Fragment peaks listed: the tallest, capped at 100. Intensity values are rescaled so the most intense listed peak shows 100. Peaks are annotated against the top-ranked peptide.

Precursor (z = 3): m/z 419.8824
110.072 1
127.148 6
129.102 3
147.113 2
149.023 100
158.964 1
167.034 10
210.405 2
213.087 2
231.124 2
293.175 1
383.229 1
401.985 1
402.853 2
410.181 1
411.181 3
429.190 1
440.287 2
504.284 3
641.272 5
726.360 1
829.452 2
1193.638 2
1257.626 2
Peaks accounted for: y1 (147.113), y4 (504.284), y7 (829.452), b3 (429.190), b5 (641.272), y1-18 (129.102), y4-64 (440.287), b3-18 (411.181), precursor (1257.626), immonium H (110.072)
Candidates, best first:
1) M(+31.99)KHPDLPLM(+15.99)K | 0.40

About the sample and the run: The sample under study is from Nitrososphaera viennensis EN76. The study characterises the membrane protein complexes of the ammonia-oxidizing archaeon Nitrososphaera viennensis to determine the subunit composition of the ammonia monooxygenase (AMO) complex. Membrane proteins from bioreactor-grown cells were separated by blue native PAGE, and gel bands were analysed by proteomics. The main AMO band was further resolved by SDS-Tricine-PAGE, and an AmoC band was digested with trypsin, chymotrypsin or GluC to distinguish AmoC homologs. Sample conditions: strain: EN76; material: membrane fraction; medium: freshwater medium with ammonium chloride and pyruvate; setting: continuous bioreactor culture; extract: n-dodecyl-beta-D-maltoside solubilised membrane proteins, gel bands. Proteins were proteolysed with trypsin. MS/MS acquired on Q Exactive HF. Fragments with a clear isotope pattern were recalculated as singly charged ions.